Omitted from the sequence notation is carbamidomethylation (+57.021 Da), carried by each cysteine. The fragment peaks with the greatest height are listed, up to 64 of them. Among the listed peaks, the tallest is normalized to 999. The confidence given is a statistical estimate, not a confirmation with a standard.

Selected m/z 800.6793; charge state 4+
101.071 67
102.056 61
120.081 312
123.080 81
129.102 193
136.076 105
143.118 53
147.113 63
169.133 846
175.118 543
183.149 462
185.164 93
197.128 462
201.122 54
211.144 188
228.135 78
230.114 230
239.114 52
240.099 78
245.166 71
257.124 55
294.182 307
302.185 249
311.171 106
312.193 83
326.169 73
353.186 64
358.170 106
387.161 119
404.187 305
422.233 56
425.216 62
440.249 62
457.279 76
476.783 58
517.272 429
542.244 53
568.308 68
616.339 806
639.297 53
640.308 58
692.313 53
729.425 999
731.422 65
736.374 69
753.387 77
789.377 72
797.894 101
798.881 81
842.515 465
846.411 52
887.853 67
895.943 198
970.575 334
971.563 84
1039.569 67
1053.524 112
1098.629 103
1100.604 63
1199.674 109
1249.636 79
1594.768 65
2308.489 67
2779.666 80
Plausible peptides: {"PVPVNNSQLGKDPLDSEPITQQLIVINDR": "very likely, 90%"}
PTMs: none
Monoisotopic mass: 3198.6885 Da
Precursor error: -0.1 ppm
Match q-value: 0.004
Measured neutral mass: 3198.688 Da
Order not fixed by the main ion series: P1-V2, V4-D12, P13-E17, P18-I19, N27-D28
What each peak is: y1 175.118, y3 404.187, y4 517.272, y5 616.339, y6 729.425, y7 842.515, y8 970.575, y9 1098.629, y10 1199.674, b2 197.128, b3 294.182, b12 1249.636, b17^2 895.943, y3-NH3 387.161, y8-H2O^2 476.783, a2 169.133, int PL-CO 183.149, int PL 211.144, int IN 228.135, int TQ 230.114, int QQ 257.124, int PVN 311.171, int PIT 312.193, int DPL 326.169, int TQQ 358.170, int PVNN 425.216, int PITQ 440.249, int PLDSE 542.244, int PITQQ 568.308, int PLDSEP 639.297, int PVNNSQ 640.308, imm Q 101.071, imm E 102.056

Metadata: Taxonomy: Phaeodactylum tricornutum. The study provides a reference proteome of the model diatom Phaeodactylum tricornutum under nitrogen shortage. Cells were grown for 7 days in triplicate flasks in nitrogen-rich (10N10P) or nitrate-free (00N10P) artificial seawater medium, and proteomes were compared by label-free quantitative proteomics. Sample conditions: strain: Pt1 CCMP2561; material: cells; time: 7 days. Cleaved with trypsin. Acquisition details: instrument Q Exactive HF, fragmentation HCD.